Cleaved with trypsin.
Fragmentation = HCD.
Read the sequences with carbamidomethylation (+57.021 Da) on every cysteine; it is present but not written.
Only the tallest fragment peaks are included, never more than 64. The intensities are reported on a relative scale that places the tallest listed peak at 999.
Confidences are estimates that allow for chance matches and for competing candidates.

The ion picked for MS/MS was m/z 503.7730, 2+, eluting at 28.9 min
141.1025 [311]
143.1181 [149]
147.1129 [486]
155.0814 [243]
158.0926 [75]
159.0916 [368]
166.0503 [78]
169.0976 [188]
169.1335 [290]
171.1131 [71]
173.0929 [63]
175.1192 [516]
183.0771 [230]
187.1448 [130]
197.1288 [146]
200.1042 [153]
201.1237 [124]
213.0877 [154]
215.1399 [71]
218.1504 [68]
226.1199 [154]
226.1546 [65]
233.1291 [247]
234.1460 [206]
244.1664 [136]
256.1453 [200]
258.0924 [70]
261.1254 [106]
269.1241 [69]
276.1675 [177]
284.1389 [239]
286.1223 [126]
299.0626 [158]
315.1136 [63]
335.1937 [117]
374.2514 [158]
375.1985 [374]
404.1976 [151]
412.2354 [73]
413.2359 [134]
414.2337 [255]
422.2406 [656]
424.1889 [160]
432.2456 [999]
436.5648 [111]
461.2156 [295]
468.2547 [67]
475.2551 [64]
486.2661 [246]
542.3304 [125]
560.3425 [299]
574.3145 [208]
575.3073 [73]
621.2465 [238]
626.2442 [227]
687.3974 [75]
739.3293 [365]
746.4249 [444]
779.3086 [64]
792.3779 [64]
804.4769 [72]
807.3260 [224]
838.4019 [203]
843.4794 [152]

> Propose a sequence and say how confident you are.
- YPWKPTSK | 0.99

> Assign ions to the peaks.
  432.2456 y4
  422.2406 y7++
  147.1129 y1
  746.4249 y6
  159.0916 immonium W
  560.3425 y5
  414.2337 y4-H2O
  233.1291 a2
  234.1460 y2
  843.4794 y7
  413.2359 y7-H2O++
  542.3304 y5-H2O
  335.1937 y3
  261.1254 b2
  412.2354 internal PWK
  575.3073 b4